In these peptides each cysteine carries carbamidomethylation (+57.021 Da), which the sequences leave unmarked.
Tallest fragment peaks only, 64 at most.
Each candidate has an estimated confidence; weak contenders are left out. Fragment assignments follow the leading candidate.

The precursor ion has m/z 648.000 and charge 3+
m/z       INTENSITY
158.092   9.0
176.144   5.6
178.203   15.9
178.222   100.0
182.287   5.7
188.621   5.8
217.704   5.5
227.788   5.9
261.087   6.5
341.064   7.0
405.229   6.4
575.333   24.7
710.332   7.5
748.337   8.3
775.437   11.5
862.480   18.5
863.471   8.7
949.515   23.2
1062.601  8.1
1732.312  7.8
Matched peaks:
  949.515 y(7)
  862.480 y(6)
  775.437 y(5)
  158.092 a(2)
  748.337 b(7)-H2O
  1062.601 y(8)
Shortlist:
1. NAQTFGFNLSSLCK[GG]LK: fairly confident
2. NAQTFGFNLSSLCKLK[GG]: doubtful
Mods: a diglycine remnant of ubiquitin on K14; Calculated mass: 1940.9778 Da; Explained intensity: 27%; Backbone bonds with an ion: 4 of 15; Protein match: Protein diaphanous homolog 3 (DIAPH3, Q9NSV4); Location: 856-871; Protein's organism: Homo sapiens; Order not shown by the fragments: N1-N8, L12-K16

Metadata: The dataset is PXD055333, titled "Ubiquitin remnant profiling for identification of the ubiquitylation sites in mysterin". The sample material stems from Homo sapiens. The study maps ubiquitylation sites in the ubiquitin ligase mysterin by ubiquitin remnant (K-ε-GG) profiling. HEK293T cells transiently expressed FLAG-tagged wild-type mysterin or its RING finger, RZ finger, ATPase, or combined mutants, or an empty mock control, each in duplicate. Enzyme used for proteolysis: trypsin. Instrument and fragmentation method: Orbitrap Fusion Lumos, HCD.